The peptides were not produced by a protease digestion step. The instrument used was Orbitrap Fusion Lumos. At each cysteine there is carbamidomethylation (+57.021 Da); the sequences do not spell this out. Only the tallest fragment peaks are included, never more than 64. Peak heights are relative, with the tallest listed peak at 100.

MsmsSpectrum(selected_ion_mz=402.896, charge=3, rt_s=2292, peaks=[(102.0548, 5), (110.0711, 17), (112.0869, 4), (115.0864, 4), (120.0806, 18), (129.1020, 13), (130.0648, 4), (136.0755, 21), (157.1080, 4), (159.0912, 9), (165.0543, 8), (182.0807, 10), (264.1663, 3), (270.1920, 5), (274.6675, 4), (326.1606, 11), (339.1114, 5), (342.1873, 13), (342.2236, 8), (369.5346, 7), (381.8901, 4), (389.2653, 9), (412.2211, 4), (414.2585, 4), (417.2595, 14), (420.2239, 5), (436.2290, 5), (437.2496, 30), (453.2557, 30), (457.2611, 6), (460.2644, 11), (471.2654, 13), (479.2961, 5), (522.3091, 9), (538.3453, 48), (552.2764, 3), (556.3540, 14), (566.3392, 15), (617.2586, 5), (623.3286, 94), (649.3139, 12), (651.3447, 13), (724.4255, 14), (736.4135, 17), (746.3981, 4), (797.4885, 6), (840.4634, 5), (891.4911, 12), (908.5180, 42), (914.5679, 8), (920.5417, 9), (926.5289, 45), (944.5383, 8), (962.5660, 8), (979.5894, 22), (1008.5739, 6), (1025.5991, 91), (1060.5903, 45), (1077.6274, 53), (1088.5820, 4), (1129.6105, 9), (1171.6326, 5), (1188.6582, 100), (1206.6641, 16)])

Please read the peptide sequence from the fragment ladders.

Taking the precursor at m/z 402.896 with its charge of 3+, we get a neutral mass of 1205.666 Da.

y fragments, read from the C-terminus, starting with one water and one proton (19.018):
y1 182.0807: +163.0629 = Y
y3 437.2496: +255.1689 = perhaps R + V (order unknown)
y4 623.3286: +186.0790 = W
y5 736.4135: +113.0849 = L/I
y(n) 1077.6274: +341.2139 = residues not identified by this step
Mass difference, last y ion to MH+: 129.05 = E

Series: b; read from: N-terminus; start: a proton (1.007):
b(n) 471.2654: +470.2581 = residues not identified by this step
b(n) 926.5289: +455.2635 = residues not identified by this step
b(n) 1025.5991: +99.0702 = V
Gap between the last b ion and the whole peptide (MH+, less water): 163.06 = Y

b 926.5289 plus y 437.2496 differs from the neutral mass plus two protons by 156.10 = R

These steps get as far as E[341.2139 Da]LWRVY, leaving the gaps open. L stands for leucine or isoleucine, which have the same mass.

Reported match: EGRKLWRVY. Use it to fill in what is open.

341.2139: GRK, 341.218 by calculation
The peptide's calculated mass is 1205.667 Da.

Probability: 99%
Ions assigned: 102.0548 a1 | 112.0869 Imm-R-NH3 | 136.0755 Imm-Y | 159.0912 Imm-W | 182.0807 y1 | 342.2236 internal GRK | 420.2239 y3-NH3 | 437.2496 y3 | 453.2557 b4-H2O | 471.2654 b4 | 566.3392 b5-H2O | 623.3286 y4 | 736.4135 y5 | 908.5180 b7-H2O | 926.5289 b7 | 1008.5739 b8-NH3 | 1025.5991 b8 | 1077.6274 y8 | 1206.6641 parent